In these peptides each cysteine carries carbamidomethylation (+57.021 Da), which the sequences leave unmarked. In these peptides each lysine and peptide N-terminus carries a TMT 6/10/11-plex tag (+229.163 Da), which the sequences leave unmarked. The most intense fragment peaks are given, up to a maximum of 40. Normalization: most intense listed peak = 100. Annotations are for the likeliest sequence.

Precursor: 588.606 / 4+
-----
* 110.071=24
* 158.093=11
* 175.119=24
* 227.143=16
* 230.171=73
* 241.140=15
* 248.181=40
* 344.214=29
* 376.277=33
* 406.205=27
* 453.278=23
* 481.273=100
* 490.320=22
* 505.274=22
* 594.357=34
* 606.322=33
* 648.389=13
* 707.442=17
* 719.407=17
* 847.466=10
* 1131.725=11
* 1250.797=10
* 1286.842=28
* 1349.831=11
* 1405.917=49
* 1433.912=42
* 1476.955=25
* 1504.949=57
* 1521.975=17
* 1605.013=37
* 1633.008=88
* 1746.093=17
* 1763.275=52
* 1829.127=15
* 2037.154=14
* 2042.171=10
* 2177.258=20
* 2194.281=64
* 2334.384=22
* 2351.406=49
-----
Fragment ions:
158.093,y1-NH3
175.119,y1
230.171,whole tag
406.205,y4
505.274,y5
606.322,y6
719.407,y7
847.466,y8
1286.842,b5
1405.917,a6
1433.912,b6
1476.955,a7
1504.949,b7
1605.013,a8
1633.008,b8
1746.093,b9
1829.127,b10-H2O
2351.406,p
ID: EKVKNFAQLTVSGSR (99%)
Theoretical neutral mass: 2350.3941 Da; Share of listed intensity explained: 51%; Bonds covered: 8 of 14; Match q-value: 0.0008; Species: Homo sapiens; Observed mass: 2350.395 Da; Order not fixed by the main ion series: E1-N5, S12-S14

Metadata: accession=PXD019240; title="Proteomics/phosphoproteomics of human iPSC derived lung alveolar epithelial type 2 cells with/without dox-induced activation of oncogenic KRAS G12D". Sample: Homo sapiens. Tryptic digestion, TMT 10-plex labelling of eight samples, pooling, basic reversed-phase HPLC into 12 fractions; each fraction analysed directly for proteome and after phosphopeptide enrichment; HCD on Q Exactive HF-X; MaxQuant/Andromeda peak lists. Sample details: strain: iPSC line with NKX2-1 GFP and SFTPC tdTomato reporters; material: iPSC-derived alveolar epithelial type 2 cells; genotype: doxycycline-inducible KRAS G12D in AAVS1; extract: whole proteome; tmt mix: doxycycline vs vehicle. Digestion enzyme: trypsin. What were the spectra measured on? Q Exactive HF-X. These are deconvoluted peaks, so an ion of higher charge, the precursor included, can appear at its 1+ m/z.